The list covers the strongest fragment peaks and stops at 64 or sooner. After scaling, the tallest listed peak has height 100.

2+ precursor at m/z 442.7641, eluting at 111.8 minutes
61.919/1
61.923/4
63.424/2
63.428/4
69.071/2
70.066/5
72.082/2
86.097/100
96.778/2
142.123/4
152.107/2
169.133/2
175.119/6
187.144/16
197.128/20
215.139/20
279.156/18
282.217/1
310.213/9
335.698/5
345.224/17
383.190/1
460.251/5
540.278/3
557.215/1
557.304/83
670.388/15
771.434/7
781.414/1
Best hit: LTIPDAVR, probability 0.99
Molecular formula: C39H69N11O12; Explained intensity: 92%; Measured neutral mass: 883.514 Da
Assigned peaks: 86.097 [immonium L/I]; 557.304 [y5]; 215.139 [b2]; 197.128 [b2-18]; 279.156 [y5(2+)]; 345.224 [y3]; 187.144 [a2]; 670.388 [y6]; 310.213 [b3-18]; 771.434 [y7]; 175.119 [y1]; 460.251 [y4]; 70.066 [immonium P]; 335.698 [y6(2+)]; 540.278 [y5-17]; 72.082 [immonium V]; 383.190 [int. PDAV]

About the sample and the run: Sample details: organism: Synechococcus; treatment: cyanophage infection. The proteins underwent trypsin digestion. Instrument and fragmentation method: Q Exactive, HCD.